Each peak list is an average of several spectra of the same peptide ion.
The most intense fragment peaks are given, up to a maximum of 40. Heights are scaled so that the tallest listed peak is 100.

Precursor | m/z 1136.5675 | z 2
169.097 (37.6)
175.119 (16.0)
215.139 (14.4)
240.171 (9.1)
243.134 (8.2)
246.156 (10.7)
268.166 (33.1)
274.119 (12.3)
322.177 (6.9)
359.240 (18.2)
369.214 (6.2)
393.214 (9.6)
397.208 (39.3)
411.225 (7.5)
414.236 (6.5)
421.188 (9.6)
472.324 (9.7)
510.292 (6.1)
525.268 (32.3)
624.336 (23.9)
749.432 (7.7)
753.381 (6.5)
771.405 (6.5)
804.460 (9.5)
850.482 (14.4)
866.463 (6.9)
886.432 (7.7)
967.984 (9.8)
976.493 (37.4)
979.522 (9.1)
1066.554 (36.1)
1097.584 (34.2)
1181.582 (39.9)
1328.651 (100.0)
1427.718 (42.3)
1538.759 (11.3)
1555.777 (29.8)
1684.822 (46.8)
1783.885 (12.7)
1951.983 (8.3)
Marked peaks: 175.119 is y1 +R | 246.156 is y2 +A | 359.240 is y3 +L | 472.324 is y4 +I | 749.432 is y6 +NY | 850.482 is y7 +T | 979.522 is y8 +E | 1066.554 is y9 +S | 1181.582 is y10 +D | 1328.651 is y11 +F | 1427.718 is y12 +V | 1555.777 is y13 +Q | 1684.822 is y14 +E | 1783.885 is y15 +V | 525.268 is y9-NH3++ | 1538.759 is y13-NH3
Call: KISC(+57.02)VEQVFDSETNYILAR
Confidence: almost certain, 99%
Formula: C99H158N26O33S | Monoisotopic mass: 2271.1205 Da | Intensity explained: 55% | Backbone bonds with an ion: 14 of 18

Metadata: The origin of the sample is Escherichia coli. Fragmentation = HCD.